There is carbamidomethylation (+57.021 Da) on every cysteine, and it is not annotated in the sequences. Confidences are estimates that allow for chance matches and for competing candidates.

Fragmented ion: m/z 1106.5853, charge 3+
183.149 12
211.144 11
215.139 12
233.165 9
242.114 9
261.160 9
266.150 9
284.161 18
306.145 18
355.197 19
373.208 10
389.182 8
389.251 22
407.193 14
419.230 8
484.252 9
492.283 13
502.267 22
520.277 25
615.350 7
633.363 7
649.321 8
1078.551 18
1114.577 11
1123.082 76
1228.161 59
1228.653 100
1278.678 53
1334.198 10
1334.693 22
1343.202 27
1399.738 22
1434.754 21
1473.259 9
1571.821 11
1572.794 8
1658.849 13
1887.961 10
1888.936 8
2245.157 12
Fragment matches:
  183.149 internal PI-CO
  211.144 internal PI
  215.139 b2
  233.165 internal FI-CO
  261.160 internal FI
  284.161 b3-H2O
  306.145 internal SAF
  355.197 b4-H2O
  373.208 b4
  389.251 y3
  407.193 internal TSAF
  419.230 internal SAFI
  492.283 a5
  502.267 b5-H2O
  520.277 b5
  615.350 b6-H2O
  633.363 b6
  1078.551 y11
  1114.577 y22-NH3++
  1123.082 y22++
  1228.161 y24++
  1228.653 y24++ isotope
  1334.198 y26-H2O++
  1334.693 b27-H2O++
  1343.202 y26++
  1399.738 y27++
  1434.754 y15
  1571.821 y16
  1658.849 y17
  1887.961 y19
  2245.157 y22
Rank 1: LTSAFIETPIPLFTQSHGVSLSTGSGGKDLTR (probable, 90%)
Molecular formula: C147H237N39O48
Calculated monoisotopic mass: 3316.7303 Da
Precursor mass error: +1.1 ppm
Cleavages seen: 12 of 31
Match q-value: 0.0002
Protein match: Filensin (BFSP1, Q12934)
Location: 320-351
Species: Homo sapiens

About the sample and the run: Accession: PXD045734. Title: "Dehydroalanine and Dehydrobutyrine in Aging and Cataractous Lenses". Sample origin: Homo sapiens. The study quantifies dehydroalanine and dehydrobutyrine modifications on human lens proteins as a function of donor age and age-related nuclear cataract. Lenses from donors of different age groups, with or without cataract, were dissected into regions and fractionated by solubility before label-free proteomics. Experimental condition: material: lens fiber cells; extract: urea-insoluble fraction. The protease used was trypsin. Recorded with HCD fragmentation (instrument: Q Exactive).